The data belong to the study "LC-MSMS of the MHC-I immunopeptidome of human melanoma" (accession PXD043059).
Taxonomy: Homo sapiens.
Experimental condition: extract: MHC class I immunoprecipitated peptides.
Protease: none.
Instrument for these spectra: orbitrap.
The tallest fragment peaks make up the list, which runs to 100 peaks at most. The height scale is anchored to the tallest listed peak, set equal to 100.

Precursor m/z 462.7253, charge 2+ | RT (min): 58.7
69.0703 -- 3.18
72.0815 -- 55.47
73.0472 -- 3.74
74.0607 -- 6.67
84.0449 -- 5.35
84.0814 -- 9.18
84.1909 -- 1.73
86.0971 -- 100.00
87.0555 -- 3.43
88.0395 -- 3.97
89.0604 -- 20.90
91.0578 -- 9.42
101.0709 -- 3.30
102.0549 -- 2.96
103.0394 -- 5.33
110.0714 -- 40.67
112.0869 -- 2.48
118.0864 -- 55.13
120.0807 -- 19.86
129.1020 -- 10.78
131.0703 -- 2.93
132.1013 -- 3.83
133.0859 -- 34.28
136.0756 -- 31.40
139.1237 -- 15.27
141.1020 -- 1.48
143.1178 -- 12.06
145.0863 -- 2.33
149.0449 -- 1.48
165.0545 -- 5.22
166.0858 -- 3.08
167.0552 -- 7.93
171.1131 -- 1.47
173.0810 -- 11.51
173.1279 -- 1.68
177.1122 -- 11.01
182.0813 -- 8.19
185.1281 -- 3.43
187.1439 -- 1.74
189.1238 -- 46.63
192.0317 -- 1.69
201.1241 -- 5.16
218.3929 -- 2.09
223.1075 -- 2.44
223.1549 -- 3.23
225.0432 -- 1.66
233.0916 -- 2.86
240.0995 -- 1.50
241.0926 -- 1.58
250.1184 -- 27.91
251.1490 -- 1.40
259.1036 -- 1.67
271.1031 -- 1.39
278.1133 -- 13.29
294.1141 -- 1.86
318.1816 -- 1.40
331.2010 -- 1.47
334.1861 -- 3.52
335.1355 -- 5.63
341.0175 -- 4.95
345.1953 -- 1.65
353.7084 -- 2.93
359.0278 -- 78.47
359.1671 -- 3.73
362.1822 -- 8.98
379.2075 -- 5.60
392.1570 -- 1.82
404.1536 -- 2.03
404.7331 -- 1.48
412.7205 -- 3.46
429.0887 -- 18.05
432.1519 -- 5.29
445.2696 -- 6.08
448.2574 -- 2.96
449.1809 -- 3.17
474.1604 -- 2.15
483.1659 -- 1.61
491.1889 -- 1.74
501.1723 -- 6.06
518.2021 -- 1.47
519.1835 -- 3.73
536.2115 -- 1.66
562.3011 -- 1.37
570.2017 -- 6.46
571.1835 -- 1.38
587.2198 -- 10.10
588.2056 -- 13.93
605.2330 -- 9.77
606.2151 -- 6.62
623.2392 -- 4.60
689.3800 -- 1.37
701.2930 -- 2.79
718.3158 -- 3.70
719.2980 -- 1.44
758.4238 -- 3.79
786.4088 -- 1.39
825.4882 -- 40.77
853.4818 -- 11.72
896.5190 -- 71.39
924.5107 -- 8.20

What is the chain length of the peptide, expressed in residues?
It contains 10 residues.

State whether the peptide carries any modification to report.
No.

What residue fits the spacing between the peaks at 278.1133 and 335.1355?
A difference of 57.0222 is observed; it matches glycine (G), residue mass 57.0215.

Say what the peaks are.
immonium V (72.0815), immonium L/I (86.0971), a1 (87.0555), y1 (118.0864), immonium Y (136.0756), y2-H2O (171.1131), y2 (189.1238), a2 (250.1184), internal GGGS (259.1036), b2 (278.1133), b3 (335.1355), b4 (392.1570), b5-NH3 (432.1519), b5 (449.1809), b6-H2O (518.2021), b6-NH3 (519.1835), b6 (536.2115), b7-H2O (605.2330), b7-NH3 (606.2151), b7 (623.2392), b8-H2O (718.3158), b8-NH3 (719.2980)

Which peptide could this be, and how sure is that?
#1 NYGGGSSIAV: confident

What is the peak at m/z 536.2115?
m/z 536.2115: b6, the first 6 residues (NYGGGS), charge 1+.

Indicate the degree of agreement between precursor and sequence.
The calculated m/z is 462.7247, so the error is +1.3 ppm.

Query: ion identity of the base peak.
The peak at m/z 86.0971 belongs to immonium L/I, i.e. the immonium ion of leucine or isoleucine.

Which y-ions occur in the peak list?
y1 and y2.